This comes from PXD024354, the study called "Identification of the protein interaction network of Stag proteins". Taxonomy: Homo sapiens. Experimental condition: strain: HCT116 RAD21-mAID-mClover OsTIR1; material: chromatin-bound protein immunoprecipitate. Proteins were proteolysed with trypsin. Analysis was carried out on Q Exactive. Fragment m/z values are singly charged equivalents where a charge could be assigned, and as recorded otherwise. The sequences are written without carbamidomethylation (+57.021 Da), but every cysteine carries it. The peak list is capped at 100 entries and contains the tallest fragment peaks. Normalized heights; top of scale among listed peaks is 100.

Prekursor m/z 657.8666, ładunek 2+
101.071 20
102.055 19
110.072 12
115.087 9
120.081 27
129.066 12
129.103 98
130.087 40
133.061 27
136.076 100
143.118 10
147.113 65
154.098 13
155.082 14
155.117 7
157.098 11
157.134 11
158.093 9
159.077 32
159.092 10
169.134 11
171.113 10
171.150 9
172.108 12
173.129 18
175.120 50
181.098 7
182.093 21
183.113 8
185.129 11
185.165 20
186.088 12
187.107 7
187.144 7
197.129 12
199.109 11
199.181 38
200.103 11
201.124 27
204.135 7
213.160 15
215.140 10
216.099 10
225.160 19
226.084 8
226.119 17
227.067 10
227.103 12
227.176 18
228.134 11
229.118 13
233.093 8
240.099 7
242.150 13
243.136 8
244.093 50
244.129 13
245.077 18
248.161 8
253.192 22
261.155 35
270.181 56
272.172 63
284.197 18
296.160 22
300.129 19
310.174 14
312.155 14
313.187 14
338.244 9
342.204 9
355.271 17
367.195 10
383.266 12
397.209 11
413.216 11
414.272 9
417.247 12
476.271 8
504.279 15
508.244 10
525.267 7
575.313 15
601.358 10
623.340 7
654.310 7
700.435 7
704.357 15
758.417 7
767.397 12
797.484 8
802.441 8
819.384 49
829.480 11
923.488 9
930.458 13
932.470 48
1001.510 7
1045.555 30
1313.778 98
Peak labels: y1 at 147.113; y2 at 261.155; y4 at 417.247; y5 at 504.279; y6 at 575.313; y7 at 704.357; y8 at 819.384; y9 at 932.470; y10 at 1045.555; b2 at 157.098; b3 at 270.181; b4 at 383.266; y1-NH3 at 130.087; y2-NH3 at 244.129; a2 at 129.103; a4 at 355.271; internal-ASG at 216.099; internal-GIL at 284.197; internal-LLD at 342.204; E immonium at 102.055
What it could be:
  VGILLDEASGVNK (very strong, 99%)
Modified residues: none; Calculated mass: 1313.7191 Da; Precursor error: -0.3 ppm; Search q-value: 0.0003